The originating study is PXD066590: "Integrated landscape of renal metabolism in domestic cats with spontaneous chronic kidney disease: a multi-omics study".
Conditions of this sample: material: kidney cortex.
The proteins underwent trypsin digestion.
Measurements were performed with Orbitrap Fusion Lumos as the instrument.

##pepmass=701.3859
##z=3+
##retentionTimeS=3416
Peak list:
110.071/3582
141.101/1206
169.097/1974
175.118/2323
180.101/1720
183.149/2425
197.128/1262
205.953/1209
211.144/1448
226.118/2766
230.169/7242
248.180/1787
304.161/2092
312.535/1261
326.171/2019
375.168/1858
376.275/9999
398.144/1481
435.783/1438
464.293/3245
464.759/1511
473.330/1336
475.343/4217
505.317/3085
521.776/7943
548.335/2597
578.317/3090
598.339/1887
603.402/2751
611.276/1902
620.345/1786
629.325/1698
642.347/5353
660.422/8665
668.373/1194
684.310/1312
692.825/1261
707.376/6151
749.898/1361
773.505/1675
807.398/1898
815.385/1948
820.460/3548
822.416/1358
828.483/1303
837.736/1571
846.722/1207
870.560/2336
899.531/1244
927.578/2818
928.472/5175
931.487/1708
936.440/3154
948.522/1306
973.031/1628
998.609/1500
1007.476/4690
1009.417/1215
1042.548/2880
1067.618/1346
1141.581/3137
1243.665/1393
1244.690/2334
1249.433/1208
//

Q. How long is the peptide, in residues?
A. Number of residues: 19.

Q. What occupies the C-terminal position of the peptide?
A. Lysine [K].

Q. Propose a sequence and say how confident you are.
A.
1. LTHGDSPVEAPAGPLGQVK(tmt)	99%

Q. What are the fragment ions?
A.
m/z 110.071: H immonium
m/z 197.128: b2-H2O
m/z 226.118: int PAG
m/z 230.169: tag ion
m/z 326.171: int PVE
m/z 376.275: y1
m/z 435.783: y6(2+)
m/z 464.293: y7(2+)
m/z 475.343: y2
m/z 548.335: y9(2+)
m/z 603.402: y3
m/z 611.276: b6
m/z 660.422: y4
m/z 773.505: y5
m/z 807.398: b8
m/z 870.560: y6
m/z 927.578: y7
m/z 936.440: b9
m/z 998.609: y8
m/z 1007.476: b10

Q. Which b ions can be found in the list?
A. b6, b8, b9 and b10.

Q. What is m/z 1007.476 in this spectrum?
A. The peak at m/z 1007.476 is the ion b10, which here means the first 10 residues (LTHGDSPVEA), charge 1+.

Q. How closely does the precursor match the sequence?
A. The theoretical value, m/z 701.3863, yields a relative error of -0.6 ppm.

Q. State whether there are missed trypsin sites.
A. No missed sites.